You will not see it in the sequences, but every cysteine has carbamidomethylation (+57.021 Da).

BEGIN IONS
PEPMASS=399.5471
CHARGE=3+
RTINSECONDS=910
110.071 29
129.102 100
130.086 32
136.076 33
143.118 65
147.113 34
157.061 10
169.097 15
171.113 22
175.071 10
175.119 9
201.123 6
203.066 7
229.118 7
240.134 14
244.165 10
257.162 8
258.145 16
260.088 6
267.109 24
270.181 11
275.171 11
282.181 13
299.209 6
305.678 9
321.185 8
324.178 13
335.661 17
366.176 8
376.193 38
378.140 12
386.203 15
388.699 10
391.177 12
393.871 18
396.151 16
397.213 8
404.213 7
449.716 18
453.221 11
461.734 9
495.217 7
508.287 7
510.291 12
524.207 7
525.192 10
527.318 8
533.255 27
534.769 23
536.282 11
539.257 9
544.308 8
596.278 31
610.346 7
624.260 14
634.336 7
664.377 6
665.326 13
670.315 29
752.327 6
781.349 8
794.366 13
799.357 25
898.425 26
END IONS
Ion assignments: 110.071 -> imm. H, 129.102 -> y1-18, 130.086 -> y1-17, 143.118 -> internal-GI-28, 147.113 -> y1, 169.097 -> b2-17, 171.113 -> internal-GI, 201.123 -> internal-VE-28, 229.118 -> internal-VE, 257.162 -> y2-18, 258.145 -> y2-17, 267.109 -> internal-EH, 270.181 -> internal-GIV, 275.171 -> y2, 282.181 -> b3-17, 299.209 -> b3, 324.178 -> b6-17^2, 335.661 -> y5^2, 366.176 -> internal-VEH, 378.140 -> internal-EHE-18, 386.203 -> y3-18, 388.699 -> b7-17^2, 391.177 -> y6-18^2, 393.871 -> precursor-17^3, 396.151 -> internal-EHE, 397.213 -> b7^2, 404.213 -> y3, 449.716 -> y7^2, 453.221 -> b8-17^2, 461.734 -> b8^2, 495.217 -> internal-VEHE, 510.291 -> b5-17, 524.207 -> internal-HEEQ, 525.192 -> internal-EHEE, 527.318 -> b5, 533.255 -> y4, 534.769 -> y9^2, 664.377 -> b6, 670.315 -> y5, 781.349 -> y6-18, 799.357 -> y6, 898.425 -> y7
Rank 1: KGIVEHEEQK - 0.99
Elemental formula: C51H85N15O18
Monoisotopic mass: 1195.6197 Da
Precursor mass error: -0.2 ppm
Explained intensity: 73%
Backbone bonds with an ion: 8 of 9
Source protein: Splicing factor C9orf78 (C9orf78, Q9NZ63)
Observed mass: 1195.619 Da

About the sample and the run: Sample from Homo sapiens. The peptides result from digestion with trypsin. Ion dissociation was performed by HCD.